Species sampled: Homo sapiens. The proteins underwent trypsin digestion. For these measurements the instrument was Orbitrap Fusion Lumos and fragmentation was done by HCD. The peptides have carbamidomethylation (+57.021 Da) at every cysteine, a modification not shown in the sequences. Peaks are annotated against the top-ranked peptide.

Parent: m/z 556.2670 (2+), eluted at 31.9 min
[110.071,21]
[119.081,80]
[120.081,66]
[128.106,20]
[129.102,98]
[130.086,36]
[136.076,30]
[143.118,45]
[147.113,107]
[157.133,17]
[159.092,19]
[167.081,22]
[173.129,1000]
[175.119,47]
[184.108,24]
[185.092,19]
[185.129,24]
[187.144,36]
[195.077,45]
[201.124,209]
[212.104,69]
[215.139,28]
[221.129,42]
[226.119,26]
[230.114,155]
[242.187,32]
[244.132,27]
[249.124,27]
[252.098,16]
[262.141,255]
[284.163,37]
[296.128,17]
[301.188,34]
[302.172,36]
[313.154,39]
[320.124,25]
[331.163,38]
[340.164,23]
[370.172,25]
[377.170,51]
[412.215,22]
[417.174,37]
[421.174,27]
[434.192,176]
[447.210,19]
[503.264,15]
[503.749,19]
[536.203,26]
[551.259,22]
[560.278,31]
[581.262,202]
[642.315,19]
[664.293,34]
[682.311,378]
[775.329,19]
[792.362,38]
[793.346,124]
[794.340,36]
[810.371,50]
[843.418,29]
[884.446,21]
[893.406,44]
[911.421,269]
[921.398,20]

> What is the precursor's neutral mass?
The m/z less the proton mass (1.00728), all multiplied by 2, is 1110.519 Da.

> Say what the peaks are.
147.113 y1 +K; 262.141 y2 +D; 377.170 y3 +D; 434.192 y4 +G; 581.262 y5 +F; 682.311 y6 +T; 810.371 y7 +Q; 911.421 y8 +T; 201.124 b2 +SL; 302.172 b3 +T; 129.102 y1-H2O; 130.086 y1-NH3; 244.132 y2-H2O; 664.293 y6-H2O; 792.362 y7-H2O; 793.346 y7-NH3; 893.406 y8-H2O; 447.210 y8-H2O++; 503.749 y9-H2O++; 284.163 b3-H2O; 173.129 a2; 187.144 internal LT-CO; 212.104 internal TQ-H2O; 215.139 internal LT; 221.129 internal TF-CO; 230.114 internal TQ; 249.124 internal TF; 313.154 internal TQT-H2O; 320.124 internal FGD; 331.163 internal TQT; 421.174 internal TFGD; 120.081 immonium F

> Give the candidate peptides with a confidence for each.
SLTQTFGDDK (99%)

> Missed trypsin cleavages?
No.

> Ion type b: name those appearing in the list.
b2 and b3.

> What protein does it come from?
DIS3-like exonuclease 2 (DIS3L2, Q8IYB7), residues 643 to 652.

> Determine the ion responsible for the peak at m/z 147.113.
Ion y1 is the peak at m/z 147.113: the last residue (K), charge 1+.